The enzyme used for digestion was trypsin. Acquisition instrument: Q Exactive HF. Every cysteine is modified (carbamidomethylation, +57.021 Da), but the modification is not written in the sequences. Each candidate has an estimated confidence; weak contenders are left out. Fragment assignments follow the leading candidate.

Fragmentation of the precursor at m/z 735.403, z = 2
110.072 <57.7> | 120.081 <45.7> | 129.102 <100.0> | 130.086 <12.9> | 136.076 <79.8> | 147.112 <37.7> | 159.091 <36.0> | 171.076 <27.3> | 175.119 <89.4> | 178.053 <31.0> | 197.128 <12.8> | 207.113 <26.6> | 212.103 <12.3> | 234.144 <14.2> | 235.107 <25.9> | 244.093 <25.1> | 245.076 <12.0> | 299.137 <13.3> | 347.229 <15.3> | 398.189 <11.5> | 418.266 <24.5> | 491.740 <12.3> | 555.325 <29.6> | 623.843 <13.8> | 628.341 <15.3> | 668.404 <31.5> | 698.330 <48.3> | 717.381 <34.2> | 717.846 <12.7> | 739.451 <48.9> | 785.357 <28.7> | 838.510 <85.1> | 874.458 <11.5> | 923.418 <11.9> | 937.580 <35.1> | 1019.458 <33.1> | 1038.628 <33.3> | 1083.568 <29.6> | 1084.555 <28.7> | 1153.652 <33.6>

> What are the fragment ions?
y1 147.112; y2 234.144; y3 347.229; y4 418.266; y5 555.325; y6 668.404; y7 739.451; y8 838.510; y9 937.580; y10 1038.628; y11 1153.652; y1-18 129.102; y1-17 130.086; b2-18 171.076; b3-18 299.137; b8-17 785.357; internal QD 244.093; immonium H 110.072

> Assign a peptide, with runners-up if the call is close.
STQDTVVALHALSK - 0.99